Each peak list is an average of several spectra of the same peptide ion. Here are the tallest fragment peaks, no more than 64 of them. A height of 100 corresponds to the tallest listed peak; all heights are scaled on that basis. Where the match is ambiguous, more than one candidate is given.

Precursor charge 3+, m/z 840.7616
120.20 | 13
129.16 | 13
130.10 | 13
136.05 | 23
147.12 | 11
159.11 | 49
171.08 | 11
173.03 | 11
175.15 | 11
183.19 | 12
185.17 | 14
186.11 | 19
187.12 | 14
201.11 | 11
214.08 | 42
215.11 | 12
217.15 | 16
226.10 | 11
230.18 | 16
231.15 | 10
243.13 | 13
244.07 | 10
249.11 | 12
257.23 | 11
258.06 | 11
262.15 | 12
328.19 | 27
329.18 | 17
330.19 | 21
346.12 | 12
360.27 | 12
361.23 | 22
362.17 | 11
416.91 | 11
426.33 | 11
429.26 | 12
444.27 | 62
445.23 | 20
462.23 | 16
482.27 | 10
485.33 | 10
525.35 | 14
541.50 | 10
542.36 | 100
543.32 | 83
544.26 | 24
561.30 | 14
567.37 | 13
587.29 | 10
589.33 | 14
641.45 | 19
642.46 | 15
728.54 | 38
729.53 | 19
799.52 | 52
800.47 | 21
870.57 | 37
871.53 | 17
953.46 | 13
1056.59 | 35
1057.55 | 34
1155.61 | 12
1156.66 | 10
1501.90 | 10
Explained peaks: y1 +R = 175.15; y4 +GGG = 346.12; y6 +PV = 542.36; y7 +V = 641.45; y8 +S = 728.54; y9 +A = 799.52; y10 +A = 870.57; y11 +W = 1056.59; y12 +V = 1155.61; b2 +AV = 171.08; y4-H2O = 328.19; y6-NH3 = 525.35; Imm-F = 120.20; Imm-W = 159.11; y8 iso1 = 729.53; y9 iso1 = 800.47; y10 iso1 = 871.53; y12 iso1 = 1156.66
Rank 1: AVFTVVN(deam)QC(cam)PFTVWAASVPVGGGR, probability 0.55; alternatively AVFTVVNQ(deam)C(cam)PFTVWAASVPVGGGR, probability 0.35

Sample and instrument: Material from Zea mays was analysed. The peptide ions were fragmented by HCD. Low-resolution MS/MS; allow 0.5 m/z on fragment masses.